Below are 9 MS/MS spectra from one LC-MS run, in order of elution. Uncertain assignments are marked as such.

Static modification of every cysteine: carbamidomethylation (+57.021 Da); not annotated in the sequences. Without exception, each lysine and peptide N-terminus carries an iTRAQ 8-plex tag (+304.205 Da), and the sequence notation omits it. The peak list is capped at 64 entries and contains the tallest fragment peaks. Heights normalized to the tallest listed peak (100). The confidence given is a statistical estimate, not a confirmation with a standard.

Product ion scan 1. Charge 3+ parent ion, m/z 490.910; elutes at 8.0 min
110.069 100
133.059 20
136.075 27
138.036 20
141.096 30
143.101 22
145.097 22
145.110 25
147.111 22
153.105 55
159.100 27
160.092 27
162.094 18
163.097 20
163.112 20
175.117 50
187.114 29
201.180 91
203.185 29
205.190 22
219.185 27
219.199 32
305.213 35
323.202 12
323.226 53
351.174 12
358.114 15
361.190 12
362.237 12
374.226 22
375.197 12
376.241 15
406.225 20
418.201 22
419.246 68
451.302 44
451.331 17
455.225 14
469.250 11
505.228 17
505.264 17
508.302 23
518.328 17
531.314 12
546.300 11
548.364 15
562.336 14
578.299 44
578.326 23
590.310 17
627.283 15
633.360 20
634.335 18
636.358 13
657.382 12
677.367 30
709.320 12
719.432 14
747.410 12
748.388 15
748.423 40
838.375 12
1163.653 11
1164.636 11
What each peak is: 175.117 [y1 +R]; 418.201 [y4 +GGE]; 505.228 [y5 +S]; 709.320 [y7 +GF]; 838.375 [y8 +E]; 419.246 [b1 +N]; 518.328 [b2 +V]; 633.360 [b3 +N(deam)]
Candidates, best first:
1. NVN(deam)EGFSGGER: about even
2. NVNEGFSGGER selected as M+1: less likely
The 1 Da shift has two readings: isotope or deamidation.
Observed mass: 1469.708 Da

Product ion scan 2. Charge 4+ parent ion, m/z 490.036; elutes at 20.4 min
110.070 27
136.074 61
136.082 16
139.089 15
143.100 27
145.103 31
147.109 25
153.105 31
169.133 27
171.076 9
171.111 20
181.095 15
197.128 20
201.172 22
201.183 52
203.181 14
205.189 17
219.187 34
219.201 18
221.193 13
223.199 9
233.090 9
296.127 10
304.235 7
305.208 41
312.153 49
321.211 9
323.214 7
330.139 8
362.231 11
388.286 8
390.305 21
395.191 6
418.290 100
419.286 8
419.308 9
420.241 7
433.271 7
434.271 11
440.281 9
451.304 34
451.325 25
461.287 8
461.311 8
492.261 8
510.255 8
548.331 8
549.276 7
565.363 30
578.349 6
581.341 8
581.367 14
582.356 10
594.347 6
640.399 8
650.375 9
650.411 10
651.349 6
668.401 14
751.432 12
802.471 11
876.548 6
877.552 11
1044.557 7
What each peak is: 451.325 [y1 +K]; 565.363 [y2 +N]; 876.548 [y5 +PTL]; 594.347 [y8^2 +PVD]; 418.290 [b1 +I]; 581.367 [b2 +Y]; 668.401 [b3 +S]; 548.331 [y2-NH3]; 650.375 [b3-H2O]; 751.432 [b4-H2O]; 390.305 [a1]; 640.399 [a3]; 510.255 [internal-PVDPT]; 136.074 [imm. Y]; 877.552 [y5 iso1]
Candidates, best first:
1. IYSTPVDPTLNK selected as M+1: almost certain
Elemental formula: C75[13C]14H146N20[15N]2O26; Monoisotopic mass: 1955.1189 Da; Observed mass: 1956.115 Da (M+1 peak)

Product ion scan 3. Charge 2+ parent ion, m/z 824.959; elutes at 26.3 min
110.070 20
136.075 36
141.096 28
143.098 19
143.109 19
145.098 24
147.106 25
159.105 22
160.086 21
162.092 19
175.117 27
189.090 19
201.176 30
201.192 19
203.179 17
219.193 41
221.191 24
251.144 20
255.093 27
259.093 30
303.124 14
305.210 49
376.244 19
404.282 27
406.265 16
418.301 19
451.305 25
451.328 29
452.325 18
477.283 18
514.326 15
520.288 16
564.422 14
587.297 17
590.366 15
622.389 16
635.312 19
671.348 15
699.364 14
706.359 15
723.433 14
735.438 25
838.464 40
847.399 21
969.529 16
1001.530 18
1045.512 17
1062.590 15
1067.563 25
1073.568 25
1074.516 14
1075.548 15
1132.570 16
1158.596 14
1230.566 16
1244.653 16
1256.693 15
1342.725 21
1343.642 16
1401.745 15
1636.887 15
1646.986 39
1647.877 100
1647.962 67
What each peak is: 175.117 [y1 +R]; 520.288 [y4 +TLM]; 635.312 [y5 +D]; 847.399 [y7 +PD]; 1074.516 [y10 +AGV]; 1244.653 [y12 +GI]; 404.282 [b1 +V]; 1342.725 [b11]; 305.210 [tag ion]
Candidates, best first:
1. VGIAGVPDDTLMR selected as M+1: more likely than not
Observed mass: 1647.903 Da (M+1 peak)

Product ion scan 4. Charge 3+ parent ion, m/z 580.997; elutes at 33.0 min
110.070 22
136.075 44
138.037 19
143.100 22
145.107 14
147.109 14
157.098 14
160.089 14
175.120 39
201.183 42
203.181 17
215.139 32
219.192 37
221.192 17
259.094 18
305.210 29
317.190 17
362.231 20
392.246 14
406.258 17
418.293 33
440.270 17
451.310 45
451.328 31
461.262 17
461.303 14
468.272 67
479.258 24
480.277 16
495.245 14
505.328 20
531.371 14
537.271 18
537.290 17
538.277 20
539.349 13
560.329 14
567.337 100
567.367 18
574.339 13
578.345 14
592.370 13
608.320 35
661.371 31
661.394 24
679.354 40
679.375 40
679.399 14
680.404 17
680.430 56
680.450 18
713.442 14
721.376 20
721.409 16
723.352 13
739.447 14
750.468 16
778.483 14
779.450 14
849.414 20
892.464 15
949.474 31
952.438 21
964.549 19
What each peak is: 175.120 [y1 +R]; 721.376 [y6]; 849.414 [y7 +Q]; 392.246 [b1 +S]; 578.345 [b3 +SV]; 679.399 [b4 +T]; 461.262 [b2-H2O]; 560.329 [b3-H2O]; 661.371 [b4-H2O]; 680.404 [b4 iso1]
Candidates, best first:
1. SSVTVLQNLTSMR selected as M+1: about even
Observed mass: 1739.969 Da (M+1 peak)

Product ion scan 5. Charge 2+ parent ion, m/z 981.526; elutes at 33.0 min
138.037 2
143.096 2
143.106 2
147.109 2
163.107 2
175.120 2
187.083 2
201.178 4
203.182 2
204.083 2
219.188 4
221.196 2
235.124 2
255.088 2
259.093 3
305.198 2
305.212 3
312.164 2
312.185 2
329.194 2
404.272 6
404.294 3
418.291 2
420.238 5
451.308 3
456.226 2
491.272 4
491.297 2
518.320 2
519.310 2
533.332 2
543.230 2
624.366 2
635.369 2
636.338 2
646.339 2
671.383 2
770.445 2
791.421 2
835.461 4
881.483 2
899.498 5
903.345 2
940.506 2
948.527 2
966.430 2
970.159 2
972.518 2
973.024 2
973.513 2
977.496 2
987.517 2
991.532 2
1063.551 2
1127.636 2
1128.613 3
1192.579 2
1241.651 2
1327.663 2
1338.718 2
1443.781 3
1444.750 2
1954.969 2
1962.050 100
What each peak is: 175.120 [y1 +R]; 329.194 [y3 +GP]; 671.383 [y7]; 770.445 [y8 +V]; 899.498 [y9 +E]; 1444.750 [y14]; 518.320 [b2 +VN]; 835.461 [b5 +TTD]; 948.527 [b6 +L]; 1063.551 [b7 +N(deam)]; 1192.579 [b8 +E]; 312.164 [y3-NH3]; 881.483 [y9-H2O]; 972.518 [precursor-H2O^2]; 973.024 [precursor-NH3^2]; 1962.050 [precursor]; 305.212 [tag ion]
Candidates, best first:
1. VNTTDLN(deam)EVASAIGPR: more likely than not
Observed mass: 1961.037 Da

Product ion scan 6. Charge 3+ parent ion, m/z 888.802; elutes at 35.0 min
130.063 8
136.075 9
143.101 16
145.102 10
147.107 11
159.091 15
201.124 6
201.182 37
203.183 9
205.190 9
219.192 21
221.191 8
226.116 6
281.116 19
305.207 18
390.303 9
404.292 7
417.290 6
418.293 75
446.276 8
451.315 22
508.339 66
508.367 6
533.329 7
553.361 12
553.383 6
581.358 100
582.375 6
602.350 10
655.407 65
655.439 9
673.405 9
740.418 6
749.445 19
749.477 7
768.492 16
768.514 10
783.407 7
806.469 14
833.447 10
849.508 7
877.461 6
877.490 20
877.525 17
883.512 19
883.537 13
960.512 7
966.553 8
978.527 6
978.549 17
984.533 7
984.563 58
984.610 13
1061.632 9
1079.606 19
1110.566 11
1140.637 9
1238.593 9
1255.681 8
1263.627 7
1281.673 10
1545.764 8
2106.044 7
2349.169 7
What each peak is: 451.315 [y1 +K]; 508.339 [y2 +G]; 655.407 [y3 +F]; 768.492 [y4 +L]; 883.512 [y5 +D]; 984.563 [y6 +T]; 1140.637 [y8 +GV]; 1255.681 [y9 +D]; 418.293 [b1 +L]; 581.358 [b2 +Y]; 749.445 [b4 +PA]; 806.469 [b5 +G]; 877.525 [b6 +A]; 978.549 [b7 +T]; 1079.606 [b8 +T]; 1281.673 [b10 +N(deam)S]; 966.553 [y6-H2O]; 390.303 [a1]; 553.361 [a2]; 849.508 [a6]; 201.124 [internal-VT]; 226.116 [internal-PAG]; 136.075 [imm. Y]
Candidates, best first:
1. LYPAGATTN(deam)SQDGVTDLFGK: more likely than not
2. LYPAGATTNSQDGVTDLFGK selected as M+1: less likely
3. LYPAGATTNSQ(deam)DGVTDLFGK: less likely
Observed mass: 2663.384 Da

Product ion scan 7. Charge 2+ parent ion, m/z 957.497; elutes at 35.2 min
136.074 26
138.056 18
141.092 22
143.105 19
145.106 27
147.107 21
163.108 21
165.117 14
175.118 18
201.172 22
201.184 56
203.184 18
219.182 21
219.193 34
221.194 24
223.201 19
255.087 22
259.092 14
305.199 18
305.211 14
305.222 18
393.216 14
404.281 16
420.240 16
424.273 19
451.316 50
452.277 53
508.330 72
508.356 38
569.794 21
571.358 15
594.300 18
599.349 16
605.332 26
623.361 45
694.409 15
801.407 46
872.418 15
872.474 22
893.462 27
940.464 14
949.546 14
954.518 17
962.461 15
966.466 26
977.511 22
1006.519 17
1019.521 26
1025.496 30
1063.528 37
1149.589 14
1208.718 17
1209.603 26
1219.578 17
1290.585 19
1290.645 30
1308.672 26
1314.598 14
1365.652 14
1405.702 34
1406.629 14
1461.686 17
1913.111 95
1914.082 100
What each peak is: 451.316 [y1 +K]; 508.330 [y2 +G]; 623.361 [y3 +N(deam)]; 694.409 [y4 +A]; 452.277 [b1 +F]; 599.349 [b2 +F]; 801.407 [b4 +SD]; 1019.521 [b6 +AF]; 1219.578 [b8 +EA]; 1290.645 [b9 +A]; 1209.603 [y9-H2O]; 571.358 [a2]; 305.211 [tag ion]
Candidates, best first:
1. FFSDAFEAAN(deam)GK selected as M+1: highly likely
Elemental formula: C74[13C]14H129N19[15N]2O26; Monoisotopic mass: 1911.9828 Da; Protein's organism: Arachis hypogaea; Observed mass: 1912.979 Da (M+1 peak)

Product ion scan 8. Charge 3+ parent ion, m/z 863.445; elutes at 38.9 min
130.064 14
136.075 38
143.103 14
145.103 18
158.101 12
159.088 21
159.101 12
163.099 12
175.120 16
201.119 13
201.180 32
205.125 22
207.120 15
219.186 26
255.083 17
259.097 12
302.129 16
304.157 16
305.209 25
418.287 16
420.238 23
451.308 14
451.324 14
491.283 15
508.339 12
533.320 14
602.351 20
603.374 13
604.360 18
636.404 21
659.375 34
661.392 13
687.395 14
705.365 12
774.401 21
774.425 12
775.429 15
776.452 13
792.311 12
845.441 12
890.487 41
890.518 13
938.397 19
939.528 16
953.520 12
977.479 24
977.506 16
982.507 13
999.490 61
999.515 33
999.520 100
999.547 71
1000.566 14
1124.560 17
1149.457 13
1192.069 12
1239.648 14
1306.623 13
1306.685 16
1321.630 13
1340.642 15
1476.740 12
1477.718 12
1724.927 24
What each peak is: 175.120 [y1 +R]; 659.375 [y6]; 774.401 [y7 +N(deam)]; 999.520 [y9 +PQ]; 420.238 [b1 +N(deam)]; 491.283 [b2 +A]; 604.360 [b3 +I]; 776.452 [b5 +TA]; 890.487 [b6 +N]; 1306.623 [b9 +WDD]; 1476.740 [b11 +IG]; 982.507 [y9-NH3]; 687.395 [b4-H2O]
Candidates, best first:
1. N(deam)AITANWDDIGIPQN(deam)SVVQAR: highly likely
Elemental formula: C105[13C]7H178N31[15N]O38; Monoisotopic mass: 2587.3185 Da; Observed mass: 2587.313 Da

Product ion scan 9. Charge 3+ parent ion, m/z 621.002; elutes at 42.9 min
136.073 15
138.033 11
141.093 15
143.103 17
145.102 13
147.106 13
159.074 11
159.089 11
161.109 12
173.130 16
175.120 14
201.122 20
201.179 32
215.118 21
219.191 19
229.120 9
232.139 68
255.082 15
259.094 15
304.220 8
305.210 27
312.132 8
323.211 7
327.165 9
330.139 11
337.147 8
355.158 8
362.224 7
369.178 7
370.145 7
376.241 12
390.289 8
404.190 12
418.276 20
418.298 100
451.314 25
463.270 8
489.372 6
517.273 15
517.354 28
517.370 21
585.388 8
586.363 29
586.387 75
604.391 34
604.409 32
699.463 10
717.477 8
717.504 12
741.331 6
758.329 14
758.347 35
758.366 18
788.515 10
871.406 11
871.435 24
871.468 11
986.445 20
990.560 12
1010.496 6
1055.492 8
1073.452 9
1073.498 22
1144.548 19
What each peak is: 175.120 [y1 +R]; 232.139 [y2 +G]; 404.190 [y4 +GD]; 517.273 [y5 +L]; 758.347 [y8 +N(-nh3)GS]; 871.435 [y9 +I]; 986.445 [y10 +D]; 1073.498 [y11 +S]; 418.298 [b1 +L]; 517.370 [b2 +V]; 604.391 [b3 +S]; 717.477 [b4 +I]; 788.515 [b5 +A]; 990.560 [b7 +SD]; 215.118 [y2-NH3]; 330.139 [y3-NH3]; 1055.492 [y11-H2O]; 586.387 [b3-H2O]; 699.463 [b4-H2O]; 489.372 [a2]; 173.130 [internal-SI-CO]; 201.122 [internal-SI]; 229.120 [internal-DI]
Candidates, best first:
1. LVSIASDIN(-nh3)GSLGDGR: more likely than not
Observed mass: 1859.984 Da

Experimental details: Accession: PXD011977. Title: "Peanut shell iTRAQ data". Derived from Arachis hypogaea. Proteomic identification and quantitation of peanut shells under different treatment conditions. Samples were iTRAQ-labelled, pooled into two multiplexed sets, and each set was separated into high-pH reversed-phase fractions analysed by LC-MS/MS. Sample details: run type: fraction series; material: shell; extract: high-pH reversed-phase peptide fraction; itraq channels: mixed treatment conditions. The sample was digested using trypsin. The peptides were measured on TripleTOF 5600.